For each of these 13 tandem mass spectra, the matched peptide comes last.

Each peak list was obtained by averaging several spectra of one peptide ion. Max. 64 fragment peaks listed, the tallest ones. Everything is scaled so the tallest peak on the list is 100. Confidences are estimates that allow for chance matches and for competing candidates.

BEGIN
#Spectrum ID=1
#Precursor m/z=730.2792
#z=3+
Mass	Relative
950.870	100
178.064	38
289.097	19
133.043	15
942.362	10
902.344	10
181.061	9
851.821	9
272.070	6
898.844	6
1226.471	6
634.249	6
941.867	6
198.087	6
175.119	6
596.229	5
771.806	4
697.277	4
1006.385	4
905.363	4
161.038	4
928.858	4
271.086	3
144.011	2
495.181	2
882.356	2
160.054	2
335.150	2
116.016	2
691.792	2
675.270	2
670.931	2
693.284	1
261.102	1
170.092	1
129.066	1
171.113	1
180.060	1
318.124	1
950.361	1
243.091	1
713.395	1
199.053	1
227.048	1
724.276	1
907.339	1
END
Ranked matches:
#1 C(cam)QPTC(cam)C(cam)RPSC(cam)GQTTC(cam)C(cam)R: very strong, 99%
Elemental formula: C79H133N31O30S6
Order taken from the database: C1-Q2, P8-C10, G11-Q12
Matched peaks: 175.119 y1, 335.150 y2, 495.181 y3, 596.229 y4, 697.277 y5, 882.356 y7, 1226.471 y10, 691.792 y11++, 771.806 y12++, 851.821 y13++, 902.344 y14++, 950.870 y15++, 634.249 y15+++, 289.097 b2, 318.124 y2-NH3, 941.867 y15-H2O++, 942.362 y15-NH3++, 1006.385 y16-NH3++, 271.086 b2-H2O, 272.070 b2-NH3, 133.043 a1, 261.102 a2, 724.276 parent-H2O+++, 675.270 internal PTC(cam)C(cam)R

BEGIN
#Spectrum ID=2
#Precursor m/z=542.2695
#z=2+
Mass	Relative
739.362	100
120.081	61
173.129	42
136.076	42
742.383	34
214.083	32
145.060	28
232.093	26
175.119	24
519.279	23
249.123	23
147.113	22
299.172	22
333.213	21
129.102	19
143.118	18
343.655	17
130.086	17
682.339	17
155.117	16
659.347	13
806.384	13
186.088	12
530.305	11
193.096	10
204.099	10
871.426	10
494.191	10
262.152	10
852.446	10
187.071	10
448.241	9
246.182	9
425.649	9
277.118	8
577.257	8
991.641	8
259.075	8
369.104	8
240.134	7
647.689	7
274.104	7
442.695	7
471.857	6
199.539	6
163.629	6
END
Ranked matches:
#1 SGSIGYADSVK: very strong, 99%
Elemental formula: C46H74N12O18
Order taken from the database: S1-G2
Matched peaks: 147.113 y1, 246.182 y2, 333.213 y3, 448.241 y4, 519.279 y5, 682.339 y6, 739.362 y7, 852.446 y8, 145.060 b2, 232.093 b3, 129.102 y1-H2O, 130.086 y1-NH3, 214.083 b3-H2O, 204.099 a3, 187.071 internal AD, 274.104 internal ADS, 136.076 immonium Y

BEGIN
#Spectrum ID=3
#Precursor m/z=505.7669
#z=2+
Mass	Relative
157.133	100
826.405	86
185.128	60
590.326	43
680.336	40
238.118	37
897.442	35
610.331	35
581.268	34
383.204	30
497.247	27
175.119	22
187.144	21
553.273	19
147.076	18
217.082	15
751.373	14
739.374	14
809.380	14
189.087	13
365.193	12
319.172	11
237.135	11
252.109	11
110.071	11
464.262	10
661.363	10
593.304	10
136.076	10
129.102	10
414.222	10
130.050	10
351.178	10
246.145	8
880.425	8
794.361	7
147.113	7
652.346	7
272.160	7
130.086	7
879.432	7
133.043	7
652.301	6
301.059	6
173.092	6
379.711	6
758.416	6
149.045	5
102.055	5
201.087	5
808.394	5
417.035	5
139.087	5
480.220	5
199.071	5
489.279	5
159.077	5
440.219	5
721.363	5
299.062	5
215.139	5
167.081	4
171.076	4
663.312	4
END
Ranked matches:
#1 LASELNHVQ: very strong, 99%
Elemental formula: C43H71N13O15
Order taken from the database: none
Matched peaks: 147.076 y1, 246.145 y2, 383.204 y3, 497.247 y4, 610.331 y5, 739.374 y6, 826.405 y7, 897.442 y8, 185.128 b2, 272.160 b3, 130.050 y1-NH3, 365.193 y3-H2O, 480.220 y4-NH3, 593.304 y5-NH3, 721.363 y6-H2O, 808.394 y7-H2O, 809.380 y7-NH3, 879.432 y8-H2O, 440.219 y8-H2O++, 157.133 a2, 159.077 internal AS, 189.087 internal SE-CO, 199.071 internal SE-H2O, 217.082 internal SE, 237.135 internal HV, 252.109 internal NH, 351.178 internal NHV, 464.262 internal LNHV, 102.055 immonium E, 110.071 immonium H

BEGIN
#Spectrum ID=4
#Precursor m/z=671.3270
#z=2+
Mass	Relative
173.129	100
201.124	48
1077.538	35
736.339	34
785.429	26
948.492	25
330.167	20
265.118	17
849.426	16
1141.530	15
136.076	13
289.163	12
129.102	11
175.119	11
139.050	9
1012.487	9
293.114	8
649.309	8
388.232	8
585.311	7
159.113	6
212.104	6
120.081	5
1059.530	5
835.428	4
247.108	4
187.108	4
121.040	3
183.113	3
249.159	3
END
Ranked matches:
#1 TVEYLSNM(ox)VGGR: very strong, 99%
Elemental formula: C56H92N16O20S
Order taken from the database: T1-V2, N7-M8
Matched peaks: 175.119 y1, 289.163 y3, 388.232 y4, 649.309 y6, 736.339 y7, 849.426 y8, 1012.487 y9, 1141.530 y10, 201.124 b2, 330.167 b3, 585.311 y6-CH4SO, 785.429 y8-CH4SO, 948.492 y9-CH4SO, 1077.538 y10-CH4SO, 183.113 b2-H2O, 173.129 a2, 247.108 internal M(ox)V, 265.118 internal EY-CO, 293.114 internal EY, 136.076 immonium Y

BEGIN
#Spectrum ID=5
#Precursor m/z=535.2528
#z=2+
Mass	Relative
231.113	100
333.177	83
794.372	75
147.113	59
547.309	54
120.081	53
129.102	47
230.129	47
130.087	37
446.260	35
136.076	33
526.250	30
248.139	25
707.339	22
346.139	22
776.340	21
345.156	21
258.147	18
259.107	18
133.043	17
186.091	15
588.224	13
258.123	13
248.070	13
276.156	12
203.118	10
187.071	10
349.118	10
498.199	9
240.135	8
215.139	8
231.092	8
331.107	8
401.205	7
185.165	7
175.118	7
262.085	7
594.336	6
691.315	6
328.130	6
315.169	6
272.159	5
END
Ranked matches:
#1 QFSC(cam)TLGEK: very strong, 99%
Elemental formula: C45H72N12O16S
Order taken from the database: Q1-S3
Matched peaks: 147.113 y1, 276.156 y2, 333.177 y3, 446.260 y4, 547.309 y5, 707.339 y6, 129.102 y1-H2O, 130.087 y1-NH3, 258.147 y2-H2O, 315.169 y3-H2O, 258.123 b2-H2O, 259.107 b2-NH3, 345.156 b3-H2O, 346.139 b3-NH3, 776.340 b7-H2O, 248.139 a2, 526.250 parent-H2O++, 187.071 internal GE, 215.139 internal TL, 248.070 internal SC(cam), 262.085 internal C(cam)T, 272.159 internal TLG, 331.107 internal SC(cam)T-H2O, 349.118 internal SC(cam)T, 401.205 internal TLGE, 120.081 immonium F, 133.043 immonium C(cam)

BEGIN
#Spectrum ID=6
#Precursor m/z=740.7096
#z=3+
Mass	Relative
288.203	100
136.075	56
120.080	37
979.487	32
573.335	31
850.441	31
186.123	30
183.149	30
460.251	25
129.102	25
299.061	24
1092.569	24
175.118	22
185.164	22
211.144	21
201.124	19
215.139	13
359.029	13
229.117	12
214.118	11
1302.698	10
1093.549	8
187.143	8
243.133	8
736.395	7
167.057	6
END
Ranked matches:
#1 TSTGTNNLEPLLENYIGDLR: strong, 90%
Elemental formula: C95H154N26O35
Order taken from the database: T1-E9, P10-L11, G17-D18
Matched peaks: 175.118 y1, 288.203 y2, 460.251 y4, 573.335 y5, 736.395 y6, 850.441 y7, 979.487 y8, 1092.569 y9, 1302.698 y11, 183.149 internal PL-CO, 201.124 internal DL-CO, 211.144 internal PL, 215.139 internal LE-CO, 229.117 internal DL, 243.133 internal LE, 136.075 immonium Y

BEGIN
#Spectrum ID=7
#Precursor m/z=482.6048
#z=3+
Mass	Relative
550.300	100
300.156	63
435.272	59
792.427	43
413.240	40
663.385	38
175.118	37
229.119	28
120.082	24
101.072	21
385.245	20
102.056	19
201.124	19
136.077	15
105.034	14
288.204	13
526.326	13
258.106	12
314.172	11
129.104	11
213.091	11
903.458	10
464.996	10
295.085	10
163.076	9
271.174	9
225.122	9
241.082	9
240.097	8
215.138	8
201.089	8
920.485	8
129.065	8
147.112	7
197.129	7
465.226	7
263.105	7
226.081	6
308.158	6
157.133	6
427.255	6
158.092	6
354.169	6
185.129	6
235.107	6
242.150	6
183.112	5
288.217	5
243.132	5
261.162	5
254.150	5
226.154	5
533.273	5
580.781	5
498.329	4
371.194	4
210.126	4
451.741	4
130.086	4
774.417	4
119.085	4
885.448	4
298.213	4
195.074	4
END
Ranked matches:
#1 VEALIQEIDFLR: very strong, 99%
Elemental formula: C66H108N16O20
Order taken from the database: V1-E2
Matched peaks: 175.118 y1, 288.204 y2, 435.272 y3, 550.300 y4, 663.385 y5, 792.427 y6, 920.485 y7, 229.119 b2, 300.156 b3, 413.240 b4, 526.326 b5, 158.092 y1-NH3, 271.174 y2-NH3, 533.273 y4-NH3, 774.417 y6-H2O, 903.458 y7-NH3, 451.741 y7-H2O++, 201.124 a2, 385.245 a4, 498.329 a5, 157.133 internal AL-CO, 185.129 internal AL, 201.089 internal EA, 215.138 internal EI-CO, 225.122 internal EI-H2O, 235.107 internal DF-CO, 240.097 internal QE-H2O, 242.150 internal IQ, 243.132 internal EI, 258.106 internal QE, 261.162 internal FL, 263.105 internal DF, 298.213 internal ALI, 314.172 internal EAL, 371.194 internal IQE, 427.255 internal EALI, 101.072 immonium Q, 102.056 immonium E, 120.082 immonium F

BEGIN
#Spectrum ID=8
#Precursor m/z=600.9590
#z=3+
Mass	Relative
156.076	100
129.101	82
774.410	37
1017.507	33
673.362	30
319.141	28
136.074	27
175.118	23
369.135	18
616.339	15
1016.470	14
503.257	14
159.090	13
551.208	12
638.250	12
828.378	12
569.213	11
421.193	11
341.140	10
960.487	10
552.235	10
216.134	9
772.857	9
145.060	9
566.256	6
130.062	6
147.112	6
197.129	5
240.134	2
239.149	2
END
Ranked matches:
#1 KQSESSHGWTGPSTGVR: strong, 90%
Elemental formula: C75H117N25O27
Order taken from the database: K1-Q2, S3-H7, P12-V16
Matched peaks: 175.118 y1, 616.339 y6, 673.362 y7, 774.410 y8, 960.487 y9, 1017.507 y10, 772.857 y15++, 421.193 b8++, 828.378 y16-NH3++, 239.149 b2-H2O, 240.134 b2-NH3, 159.090 immonium W

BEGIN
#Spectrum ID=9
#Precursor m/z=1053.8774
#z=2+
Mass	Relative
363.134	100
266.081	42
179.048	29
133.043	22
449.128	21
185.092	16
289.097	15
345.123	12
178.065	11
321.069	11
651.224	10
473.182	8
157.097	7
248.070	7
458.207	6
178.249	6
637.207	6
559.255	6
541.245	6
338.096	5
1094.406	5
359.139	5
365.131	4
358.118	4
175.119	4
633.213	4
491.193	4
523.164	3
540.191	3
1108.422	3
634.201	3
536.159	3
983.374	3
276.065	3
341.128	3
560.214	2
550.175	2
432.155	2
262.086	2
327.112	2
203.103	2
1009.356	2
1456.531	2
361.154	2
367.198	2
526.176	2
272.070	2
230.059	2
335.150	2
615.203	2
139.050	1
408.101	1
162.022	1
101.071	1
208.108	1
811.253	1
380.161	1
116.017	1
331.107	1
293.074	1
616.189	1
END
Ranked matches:
#1 TTC(cam)C(cam)QPTC(cam)VTSC(cam)C(cam)QPSC(cam): very strong, 99%
Elemental formula: C77H127N25O32S6
Order taken from the database: P6-C8, T10-S11, Q14-P15
Matched peaks: 179.048 y1, 266.081 y2, 491.193 y4, 811.253 y6, 203.103 b2, 363.134 b3, 523.164 b4, 651.224 b5, 1009.356 b8, 1108.422 b9, 1456.531 b12, 248.070 y2-H2O, 473.182 y4-H2O, 185.092 b2-H2O, 345.123 b3-H2O, 633.213 b5-H2O, 634.201 b5-NH3, 262.086 internal TC(cam), 289.097 internal C(cam)Q, 293.074 internal C(cam)C(cam)-CO, 321.069 internal C(cam)C(cam), 341.128 internal PTC(cam)-H2O, 359.139 internal PTC(cam), 361.154 internal TC(cam)V, 408.101 internal SC(cam)C(cam), 449.128 internal C(cam)C(cam)Q, 458.207 internal PTC(cam)V, 536.159 internal SC(cam)C(cam)Q, 550.175 internal TC(cam)C(cam)Q, 559.255 internal PTC(cam)VT, 101.071 immonium Q, 133.043 immonium C(cam)

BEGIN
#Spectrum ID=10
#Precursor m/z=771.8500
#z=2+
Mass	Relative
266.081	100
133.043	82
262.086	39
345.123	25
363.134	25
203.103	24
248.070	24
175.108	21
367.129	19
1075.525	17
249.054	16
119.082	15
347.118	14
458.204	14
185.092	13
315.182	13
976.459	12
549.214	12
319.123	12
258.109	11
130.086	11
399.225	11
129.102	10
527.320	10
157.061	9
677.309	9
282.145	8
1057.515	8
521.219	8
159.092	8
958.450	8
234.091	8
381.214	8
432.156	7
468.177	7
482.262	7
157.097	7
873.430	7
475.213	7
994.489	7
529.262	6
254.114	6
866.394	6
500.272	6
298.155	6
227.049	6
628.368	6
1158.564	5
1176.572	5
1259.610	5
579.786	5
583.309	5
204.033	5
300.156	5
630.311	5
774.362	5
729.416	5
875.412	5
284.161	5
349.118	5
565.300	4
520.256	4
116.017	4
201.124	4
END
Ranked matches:
#1 TTC(cam)WKPTTVTTC(cam)S: very strong, 99%
Elemental formula: C64H103N17O23S2
Order taken from the database: C12-S13
Matched peaks: 266.081 y2, 367.129 y3, 468.177 y4, 866.394 y8, 994.489 y9, 203.103 b2, 363.134 b3, 549.214 b4, 677.309 b5, 774.362 b6, 875.412 b7, 976.459 b8, 1075.525 b9, 1176.572 b10, 248.070 y2-H2O, 349.118 y3-H2O, 185.092 b2-H2O, 345.123 b3-H2O, 958.450 b8-H2O, 1057.515 b9-H2O, 529.262 b9-H2O++, 1158.564 b10-H2O, 579.786 b10-H2O++, 1259.610 b11-H2O, 630.311 b11-H2O++, 175.108 a2, 521.219 a4, 201.124 internal TV, 234.091 internal TC(cam)-CO, 262.086 internal TC(cam), 282.145 internal PTT-H2O, 300.156 internal PTT, 315.182 internal WK, 319.123 internal C(cam)W-CO, 347.118 internal C(cam)W, 399.225 internal PTTV, 475.213 internal C(cam)WK, 500.272 internal PTTVT, 133.043 immonium C(cam), 159.092 immonium W

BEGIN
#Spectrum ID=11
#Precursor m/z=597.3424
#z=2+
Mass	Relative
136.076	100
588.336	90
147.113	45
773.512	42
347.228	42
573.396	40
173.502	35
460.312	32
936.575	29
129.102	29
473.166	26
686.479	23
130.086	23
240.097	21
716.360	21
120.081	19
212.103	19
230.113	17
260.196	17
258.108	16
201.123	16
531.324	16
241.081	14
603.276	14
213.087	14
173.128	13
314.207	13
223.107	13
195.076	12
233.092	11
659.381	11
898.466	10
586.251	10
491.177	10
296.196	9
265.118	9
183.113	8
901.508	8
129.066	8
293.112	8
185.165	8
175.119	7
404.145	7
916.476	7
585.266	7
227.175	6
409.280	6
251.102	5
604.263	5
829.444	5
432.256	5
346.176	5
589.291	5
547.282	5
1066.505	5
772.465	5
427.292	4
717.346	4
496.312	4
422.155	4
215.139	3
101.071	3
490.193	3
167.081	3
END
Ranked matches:
#1 QEYSLLLSIK: very strong, 99%
Elemental formula: C55H92N12O17
Order taken from the database: Q1-E2
Matched peaks: 147.113 y1, 260.196 y2, 347.228 y3, 460.312 y4, 573.396 y5, 686.479 y6, 773.512 y7, 936.575 y8, 258.108 b2, 129.102 y1-H2O, 130.086 y1-NH3, 240.097 b2-H2O, 241.081 b2-NH3, 404.145 b3-NH3, 490.193 b4-H2O, 491.177 b4-NH3, 603.276 b5-H2O, 604.263 b5-NH3, 716.360 b6-H2O, 717.346 b6-NH3, 829.444 b7-H2O, 916.476 b8-H2O, 101.071 a1, 230.113 a2, 588.336 parent-H2O++, 173.128 internal SL-CO, 183.113 internal SL-H2O, 201.123 internal SL, 223.107 internal YS-CO, 227.175 internal LL, 233.092 internal YS-H2O, 251.102 internal YS, 265.118 internal EY-CO, 293.112 internal EY, 296.196 internal SLL-H2O, 314.207 internal SLL, 427.292 internal SLLL, 136.076 immonium Y

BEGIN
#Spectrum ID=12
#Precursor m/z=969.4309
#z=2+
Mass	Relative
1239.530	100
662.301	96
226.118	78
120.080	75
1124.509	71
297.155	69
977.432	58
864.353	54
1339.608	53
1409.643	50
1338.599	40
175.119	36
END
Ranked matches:
#1 SSEPQAVDFLEC(cam)AEEAR: strong, 90%
Elemental formula: C80H124N22O32S
Order taken from the database: S1-Q5, E11-A16
Matched peaks: 175.119 y1, 864.353 y7, 977.432 y8, 1124.509 y9, 1239.530 y10, 1338.599 y11, 1409.643 y12, 226.118 internal PQ, 297.155 internal PQA, 120.080 immonium F, 1339.608 y11 M+1

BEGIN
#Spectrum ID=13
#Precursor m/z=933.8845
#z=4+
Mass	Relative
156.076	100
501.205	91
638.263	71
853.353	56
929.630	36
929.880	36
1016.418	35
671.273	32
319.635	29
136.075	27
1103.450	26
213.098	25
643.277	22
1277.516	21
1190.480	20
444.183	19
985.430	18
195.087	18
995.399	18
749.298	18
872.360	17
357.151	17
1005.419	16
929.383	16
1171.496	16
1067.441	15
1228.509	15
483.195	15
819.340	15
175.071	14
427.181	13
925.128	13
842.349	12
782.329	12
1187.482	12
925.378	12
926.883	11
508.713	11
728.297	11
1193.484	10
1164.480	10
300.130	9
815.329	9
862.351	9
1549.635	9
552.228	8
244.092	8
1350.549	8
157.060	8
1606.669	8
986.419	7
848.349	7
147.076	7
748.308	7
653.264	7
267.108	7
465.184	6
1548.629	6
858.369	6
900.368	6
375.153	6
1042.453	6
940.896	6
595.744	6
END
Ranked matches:
#1 SSSSGQHGSGLGESSGFGHHESSSGQSSSYSQHGSGSGH: very strong, 99%
Elemental formula: C147H214N52O64
Order taken from the database: S3-H7, G10-L11, S14-G18, S22-G25, S31-Q32
Matched peaks: 156.076 y1, 213.098 y2, 300.130 y3, 357.151 y4, 444.183 y5, 501.205 y6, 638.263 y7, 319.635 y7++, 853.353 y9, 427.181 y9++, 1016.418 y10, 508.713 y10++, 1103.450 y11, 552.228 y11++, 1190.480 y12, 595.744 y12++, 1277.516 y13, 862.351 y18++, 995.399 y20++, 175.071 b2, 671.273 b7, 728.297 b8, 815.329 b9, 985.430 b11, 1042.453 b12, 1171.496 b13, 1606.669 b18, 940.896 b20++, 1005.419 b21++, 1164.480 b25++, 1228.509 b26++, 819.340 b26+++, 848.349 b27+++, 195.087 y2-H2O, 483.195 y6-H2O, 748.308 y8-H2O, 749.298 y8-NH3, 375.153 y8-NH3++, 157.060 b2-H2O, 244.092 b3-H2O, 653.264 b7-H2O, 1350.549 b29-NH3++, 147.076 a2, 643.277 a7, 929.383 parent-H2O++++, 929.630 parent-NH3++++, 267.108 internal HE, 136.075 immonium Y, 929.880 parent-NH3++++ M+1, 986.419 b11 M+1

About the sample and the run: The sample originates from Homo sapiens. Note that fragmentation was by HCD.